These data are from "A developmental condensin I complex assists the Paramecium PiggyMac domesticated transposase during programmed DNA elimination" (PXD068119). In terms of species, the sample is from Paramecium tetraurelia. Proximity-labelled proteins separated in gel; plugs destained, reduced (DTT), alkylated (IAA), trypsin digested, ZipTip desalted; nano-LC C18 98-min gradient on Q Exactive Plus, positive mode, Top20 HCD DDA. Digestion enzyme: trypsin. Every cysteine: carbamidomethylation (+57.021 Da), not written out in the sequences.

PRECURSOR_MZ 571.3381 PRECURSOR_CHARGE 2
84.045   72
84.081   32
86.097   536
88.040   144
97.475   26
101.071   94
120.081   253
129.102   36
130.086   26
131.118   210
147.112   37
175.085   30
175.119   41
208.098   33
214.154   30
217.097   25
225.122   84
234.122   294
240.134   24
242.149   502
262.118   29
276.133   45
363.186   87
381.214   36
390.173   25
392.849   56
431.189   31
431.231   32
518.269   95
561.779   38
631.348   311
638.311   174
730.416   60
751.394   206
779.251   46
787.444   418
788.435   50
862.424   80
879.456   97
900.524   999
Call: LQLGVLSQQR
Certainty: near certain
PTMs: none; Elemental formula: C49H88N16O15; Theoretical neutral mass: 1140.6615 Da; Precursor mass error: +0.1 ppm; Cleavages seen: 7 of 9; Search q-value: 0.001
Annotated peaks:
- Q-NH3 immonium, 84.05
- L/I immonium, 86.10
- Q immonium, 101.07
- y1+, 175.12
- a2+, 214.15
- b2-NH3+, 225.12
- b2+, 242.15
- y3+, 431.23
- y4+, 518.27
- y5+, 631.35
- y6+, 730.42
- y7+, 787.44
- y8+, 900.52